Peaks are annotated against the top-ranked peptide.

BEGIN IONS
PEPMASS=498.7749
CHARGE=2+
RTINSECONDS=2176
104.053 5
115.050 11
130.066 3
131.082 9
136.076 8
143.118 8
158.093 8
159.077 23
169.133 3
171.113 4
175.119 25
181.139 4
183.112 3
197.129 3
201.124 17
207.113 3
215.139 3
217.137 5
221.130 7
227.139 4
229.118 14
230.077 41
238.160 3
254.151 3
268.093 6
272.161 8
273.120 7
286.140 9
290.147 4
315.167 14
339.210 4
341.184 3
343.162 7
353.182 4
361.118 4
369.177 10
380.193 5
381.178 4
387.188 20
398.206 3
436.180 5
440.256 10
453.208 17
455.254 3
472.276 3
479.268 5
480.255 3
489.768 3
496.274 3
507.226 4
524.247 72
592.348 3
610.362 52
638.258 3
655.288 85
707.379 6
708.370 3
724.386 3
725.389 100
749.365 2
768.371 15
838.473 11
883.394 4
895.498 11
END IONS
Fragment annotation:
- 181.139: y1 +R[+6.0201]
- 238.160: y2 +G
- 339.210: y3 +T
- 440.256: y4 +T
- 610.362: y6 +LG
- 725.389: y7 +D
- 838.473: y8 +I
- 895.498: y9 +G
- 159.077: b2 +TG
- 272.161: b3 +I
- 387.188: b4 +D
- 479.268: y5-H2O
- 480.255: y5-NH3
- 592.348: y6-H2O
- 707.379: y7-H2O
- 254.151: b3-H2O
- 369.177: b4-H2O
- 131.082: a2
- 489.768: parent-H2O²⁺
- 286.140: int GID
Potential peptides:
- TGIDLGTTGR[+6.0201] (0.99)
Modifications: a heavy SILAC label on R10
Calculated monoisotopic mass: 995.5343 Da
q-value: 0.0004
Taxon: Homo sapiens

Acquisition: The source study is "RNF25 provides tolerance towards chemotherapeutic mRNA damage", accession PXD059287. Biological source: Homo sapiens. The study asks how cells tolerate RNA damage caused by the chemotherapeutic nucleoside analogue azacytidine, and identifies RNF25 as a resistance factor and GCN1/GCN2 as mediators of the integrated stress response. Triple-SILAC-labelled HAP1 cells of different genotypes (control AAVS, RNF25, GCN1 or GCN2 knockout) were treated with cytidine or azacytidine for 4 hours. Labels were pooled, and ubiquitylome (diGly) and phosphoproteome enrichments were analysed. The proteins had been digested by trypsin. Instrument = Q Exactive Plus; fragmentation = HCD.